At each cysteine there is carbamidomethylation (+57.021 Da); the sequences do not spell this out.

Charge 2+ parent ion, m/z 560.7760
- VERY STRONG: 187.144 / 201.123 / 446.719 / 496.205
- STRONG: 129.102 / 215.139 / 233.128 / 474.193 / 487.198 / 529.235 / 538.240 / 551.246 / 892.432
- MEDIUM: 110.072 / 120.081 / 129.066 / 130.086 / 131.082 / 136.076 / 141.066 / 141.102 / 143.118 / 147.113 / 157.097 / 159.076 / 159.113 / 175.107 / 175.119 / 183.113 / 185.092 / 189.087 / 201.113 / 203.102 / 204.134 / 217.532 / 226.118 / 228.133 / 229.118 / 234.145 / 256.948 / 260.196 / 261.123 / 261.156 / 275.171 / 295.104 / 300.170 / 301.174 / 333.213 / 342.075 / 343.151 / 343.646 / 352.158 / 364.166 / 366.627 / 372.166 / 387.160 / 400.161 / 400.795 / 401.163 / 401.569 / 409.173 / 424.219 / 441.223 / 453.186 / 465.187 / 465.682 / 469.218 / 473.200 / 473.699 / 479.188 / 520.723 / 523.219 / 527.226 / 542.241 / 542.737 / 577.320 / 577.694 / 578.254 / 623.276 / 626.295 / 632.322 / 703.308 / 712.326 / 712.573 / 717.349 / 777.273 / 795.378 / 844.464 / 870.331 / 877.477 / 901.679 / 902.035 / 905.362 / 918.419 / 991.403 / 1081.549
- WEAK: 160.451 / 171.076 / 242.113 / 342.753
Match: DIPYAHYNK (very high, 99%)
Mods: none
Elemental formula: C52H73N13O15
Monoisotopic mass: 1119.5349 Da
Precursor error: +2.3 ppm
From protein: Eukaryotic translation initiation factor 3 subunit D (A0A0F7SMQ5)
Organism: Phaffia rhodozyma
Order taken from the database: D1-I2, Y4-H6
What each peak is: Imm-H (110.072) | y1-H2O (129.102) | y1-NH3 (130.086) | Imm-Y (136.076) | y1 (147.113) | a2 (201.123) | b2 (229.118) | y2 (261.156) | int. YAH (372.166) | y3 (424.219) | y7 2+ (446.719) | int. PYAH (469.218) | y6 (795.378) | y7 (892.432)

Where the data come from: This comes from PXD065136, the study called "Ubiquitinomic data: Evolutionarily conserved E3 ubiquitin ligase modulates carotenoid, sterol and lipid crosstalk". The sample material stems from Phaffia rhodozyma. Sample conditions: strain: CBS 6938; material: cells; time: 12 h culture; extract: K-ε-GG ubiquitin remnant peptide enrichment. enzyme=trypsin. Fragmentation by HCD; spectra measured on Q Exactive HF-X.